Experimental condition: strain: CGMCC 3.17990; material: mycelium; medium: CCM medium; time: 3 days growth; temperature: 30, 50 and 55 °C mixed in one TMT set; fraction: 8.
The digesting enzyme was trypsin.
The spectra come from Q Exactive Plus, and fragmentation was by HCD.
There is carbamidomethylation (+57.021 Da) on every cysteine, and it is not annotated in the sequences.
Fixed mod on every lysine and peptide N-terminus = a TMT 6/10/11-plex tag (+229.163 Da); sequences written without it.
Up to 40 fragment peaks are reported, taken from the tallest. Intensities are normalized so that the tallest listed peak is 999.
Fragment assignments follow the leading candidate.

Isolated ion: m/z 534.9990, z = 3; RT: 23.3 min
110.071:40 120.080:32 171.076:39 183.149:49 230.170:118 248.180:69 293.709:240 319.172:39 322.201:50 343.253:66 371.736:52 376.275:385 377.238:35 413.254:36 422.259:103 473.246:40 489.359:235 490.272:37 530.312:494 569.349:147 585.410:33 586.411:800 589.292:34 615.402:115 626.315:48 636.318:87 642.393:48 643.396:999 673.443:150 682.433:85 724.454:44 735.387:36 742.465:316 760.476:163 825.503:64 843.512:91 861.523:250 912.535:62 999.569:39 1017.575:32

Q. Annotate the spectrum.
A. y1+ 376.28 | y2+ 489.36 | y3+ 586.41 | y3++ 293.71 | y4+ 673.44 | y5+ 760.48 | y6+ 861.52 | b3+ 530.31 | b4+ 643.40 | b5+ 742.47 | b6+ 843.51 | b8+ 1017.58 | y5-H2O++ 371.74 | y6-H2O++ 422.26 | b5-H2O+ 724.45 | b6-H2O+ 825.50 | b7-H2O+ 912.54 | b8-H2O+ 999.57 | a4+ 615.40 | intact tag 230.17

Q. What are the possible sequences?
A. VSNLVTSSPLK [99%]

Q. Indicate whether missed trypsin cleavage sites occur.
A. Count: 0.

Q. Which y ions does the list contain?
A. y1, y2, y3, y4, y5 and y6.

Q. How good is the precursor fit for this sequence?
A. The m/z should be 534.9992 in theory, so the error is -0.4 ppm.